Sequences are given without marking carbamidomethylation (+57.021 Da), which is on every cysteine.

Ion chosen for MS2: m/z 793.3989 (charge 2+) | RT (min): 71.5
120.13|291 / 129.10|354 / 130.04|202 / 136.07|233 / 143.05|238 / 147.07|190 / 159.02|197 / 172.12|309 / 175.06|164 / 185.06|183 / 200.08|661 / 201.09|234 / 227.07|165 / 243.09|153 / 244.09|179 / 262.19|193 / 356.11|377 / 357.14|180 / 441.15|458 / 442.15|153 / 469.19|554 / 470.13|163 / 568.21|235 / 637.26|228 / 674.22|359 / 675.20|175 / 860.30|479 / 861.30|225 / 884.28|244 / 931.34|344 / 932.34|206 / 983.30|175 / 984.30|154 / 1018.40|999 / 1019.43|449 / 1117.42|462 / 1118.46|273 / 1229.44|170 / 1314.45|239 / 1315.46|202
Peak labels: 147.07 -> y1, 262.19 -> y2, 674.22 -> y6, 860.30 -> y7, 931.34 -> y8, 1018.40 -> y9, 1117.42 -> y10, 227.07 -> b2, 356.11 -> b3, 469.19 -> b4, 568.21 -> b5, 129.10 -> y1-H2O, 244.09 -> y2-H2O, 637.26 -> b6-H2O, 441.15 -> a4, 884.28 -> a8, 159.02 -> imm W, 470.13 -> b4 iso1, 675.20 -> y6 iso1, 861.30 -> y7 iso1, 932.34 -> y8 iso1, 1019.43 -> y9 iso1, 1118.46 -> y10 iso1
Assignment: (-17.03)-QDEIVSAWGNLKDK
Certainty: near certain
PTMs: cyclisation to pyroglutamate on the N-terminus | Elemental formula: C70H108N18O24 | Precursor error: +3.1 ppm | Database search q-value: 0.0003 | From protein: Spectrin alpha chain (A0A913XIN2) | Position in protein: 340-353 | Observed mass: 1584.783 Da | Order not fixed by the main ion series: Q1-D2, G9-K12

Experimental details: The biological source of the sample is Exaiptasia diaphana. Proteins were subjected to digestion with trypsin. Mass spectrometer: Orbitrap Fusion Lumos. Fragmentation method: HCD. Fragment masses are of low resolution, good to about 0.5 m/z.